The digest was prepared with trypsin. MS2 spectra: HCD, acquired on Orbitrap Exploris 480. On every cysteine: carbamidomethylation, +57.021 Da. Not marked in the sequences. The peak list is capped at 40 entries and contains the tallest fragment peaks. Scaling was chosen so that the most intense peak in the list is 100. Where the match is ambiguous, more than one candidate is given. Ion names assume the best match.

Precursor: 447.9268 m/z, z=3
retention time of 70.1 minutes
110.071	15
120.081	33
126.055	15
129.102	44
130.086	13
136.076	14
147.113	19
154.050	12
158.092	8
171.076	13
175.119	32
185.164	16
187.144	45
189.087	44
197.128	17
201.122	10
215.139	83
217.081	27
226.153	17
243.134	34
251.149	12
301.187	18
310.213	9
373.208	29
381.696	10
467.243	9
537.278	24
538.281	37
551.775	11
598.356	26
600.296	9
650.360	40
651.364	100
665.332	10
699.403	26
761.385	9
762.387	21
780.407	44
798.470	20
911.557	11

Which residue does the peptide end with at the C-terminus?
Lysine [K].

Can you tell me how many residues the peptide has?
Peptide length = 12 residues.

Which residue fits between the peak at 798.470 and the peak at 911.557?
Peak-to-peak difference 113.087; matches leucine or isoleucine (L/I), residue mass 113.084.

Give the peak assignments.
147.11	y1
373.21	y3
598.36	y5
699.40	y6
798.47	y7
911.56	y8
217.08	b2
129.10	y1-H2O
130.09	y1-NH3
189.09	a2

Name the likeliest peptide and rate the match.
{"SEITLVTPKPEK": "firm"}

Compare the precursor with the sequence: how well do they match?
From the calculated m/z, 447.9257, an error of +2.6 ppm follows.

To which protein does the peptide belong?
Coatomer subunit gamma-2 (Copg2, Q9QXK3), residues 591 to 602.

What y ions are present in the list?
y1, y3, y5, y6, y7 and y8.

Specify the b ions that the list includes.
b2.